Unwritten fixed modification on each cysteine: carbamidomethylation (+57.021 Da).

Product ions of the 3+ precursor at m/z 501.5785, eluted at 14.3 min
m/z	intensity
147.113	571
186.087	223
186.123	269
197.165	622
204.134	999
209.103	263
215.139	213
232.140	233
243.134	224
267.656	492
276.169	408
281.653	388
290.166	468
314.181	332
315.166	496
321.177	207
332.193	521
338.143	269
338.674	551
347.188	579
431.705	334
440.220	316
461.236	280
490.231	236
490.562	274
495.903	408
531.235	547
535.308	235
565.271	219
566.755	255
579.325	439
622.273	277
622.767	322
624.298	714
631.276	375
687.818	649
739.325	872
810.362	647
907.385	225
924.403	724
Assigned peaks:
y1 +K	147.113
y2 +G	204.134
y3 +Q	332.193
y4 +E	461.236
y5 +Y	624.298
y6 +D	739.325
y7 +A	810.362
y8 +N	924.403
y9²⁺ +H	531.235
y10²⁺ +A	566.755
y11²⁺ +E	631.276
y12²⁺ +I	687.818
b5	579.325
b5²⁺	290.166
b6²⁺ +N	347.188
b8²⁺ +AD	440.220
y2-H2O	186.123
y3-H2O	314.181
y3-NH3	315.166
y8-NH3	907.385
y11-H2O²⁺	622.273
y11-NH3²⁺	622.767
b5-NH3²⁺	281.653
b6-NH3²⁺	338.674
b8-NH3²⁺	431.705
precursor-NH3³⁺	495.903
internal NA	186.087
internal AH	209.103
internal IE-CO	215.139
internal IE	243.134
internal EAH	338.143
Suggested sequence: KIEAHNADYEQGK
Confidence: 0.99
Modified residues: none
Formula: C64H99N19O23
Share of listed intensity explained: 82%
Bonds covered: 12 of 12
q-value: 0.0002
Source protein: Protein CTLA-2-alpha (Ctla2a, P12399)
Residues: 69-81
Stretches of unproven order: none

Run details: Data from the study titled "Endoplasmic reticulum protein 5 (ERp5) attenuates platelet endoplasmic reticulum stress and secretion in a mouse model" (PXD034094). The biological material was derived from Mus musculus. The sample: genotype: wild type; material: platelet releasate; treatment: thrombin 0.5 U/ml; time: 5 min; sex: male. Protease used: trypsin. Run on Q Exactive HF, fragmented with HCD.